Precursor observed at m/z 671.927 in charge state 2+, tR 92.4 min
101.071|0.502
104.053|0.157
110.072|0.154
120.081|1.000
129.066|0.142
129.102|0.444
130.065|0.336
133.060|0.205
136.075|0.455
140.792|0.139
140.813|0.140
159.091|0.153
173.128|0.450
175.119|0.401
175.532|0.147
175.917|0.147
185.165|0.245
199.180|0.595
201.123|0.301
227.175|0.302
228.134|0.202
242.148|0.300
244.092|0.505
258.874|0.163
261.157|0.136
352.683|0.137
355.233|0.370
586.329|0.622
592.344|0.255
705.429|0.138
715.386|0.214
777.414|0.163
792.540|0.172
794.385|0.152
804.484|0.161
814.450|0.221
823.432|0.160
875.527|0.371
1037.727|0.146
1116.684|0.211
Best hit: IIQLAVINFLAK
Estimated probability: 99%
Next best: none in contention
Modified residues: none
Molecular formula: C65H111N15O15
Monoisotopic mass: 1341.8384 Da
Share of listed intensity explained: 40%
Source protein: Abnormal spindle-like microcephaly-associated protein (ASPM, Q8IZT6)
Protein positions: 1298-1309
Observed mass: 1341.839 Da
Peak identities: y5 592.344, y6 705.429, y8 875.527, y10 1116.684, b2 227.175, b3 355.233, y1-H2O 129.102, y2-NH3 201.123, a2 199.180, imm(Q) 101.071, imm(F) 120.081

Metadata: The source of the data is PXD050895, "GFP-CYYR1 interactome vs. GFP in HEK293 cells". The sample under study is from Homo sapiens. Proteins were digested with trypsin. How were the spectra acquired? On Q Exactive HF-X, using HCD.